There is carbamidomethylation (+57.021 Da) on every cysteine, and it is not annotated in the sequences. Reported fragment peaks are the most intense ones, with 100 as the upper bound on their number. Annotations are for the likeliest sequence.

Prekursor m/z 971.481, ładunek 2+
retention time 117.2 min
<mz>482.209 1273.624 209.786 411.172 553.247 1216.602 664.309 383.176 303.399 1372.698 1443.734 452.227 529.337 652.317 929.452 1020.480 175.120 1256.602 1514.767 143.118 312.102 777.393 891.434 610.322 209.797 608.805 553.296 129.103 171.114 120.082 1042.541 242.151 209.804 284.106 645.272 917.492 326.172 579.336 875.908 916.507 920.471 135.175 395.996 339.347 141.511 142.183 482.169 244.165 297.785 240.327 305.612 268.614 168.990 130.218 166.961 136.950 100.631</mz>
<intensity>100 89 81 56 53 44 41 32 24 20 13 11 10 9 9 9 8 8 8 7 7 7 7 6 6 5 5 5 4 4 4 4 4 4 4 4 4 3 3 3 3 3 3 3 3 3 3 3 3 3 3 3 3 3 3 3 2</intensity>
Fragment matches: y1 +R at 175.120 | y3 +YN at 452.227 | y5 +PD at 664.309 | y6 +L at 777.393 | y7 +N at 891.434 | y8 +E at 1020.480 | y10 +PV at 1216.602 | y10^2+ at 608.805 | y11 +G at 1273.624 | y12 +V at 1372.698 | y13 +A at 1443.734 | y14 +A at 1514.767 | y11-NH3 at 1256.602 | int(AVA) at 242.151 | int(PVE) at 326.172
Potential peptides:
* CPAVAAVGPVENLPDYNR - 0.99
Mods: only the fixed ones
Calculated mass: 1940.9414 Da
Bond coverage: 11 of 17
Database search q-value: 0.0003
Taxon: Drosophila melanogaster
Precursor neutral mass: 1940.947 Da
Order taken from the database: C1-V4, P9-V10, P14-D15, Y16-N17

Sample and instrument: The sample was sourced from Drosophila melanogaster. Enzymatic digestion was performed using trypsin. Fragment ions were generated by HCD.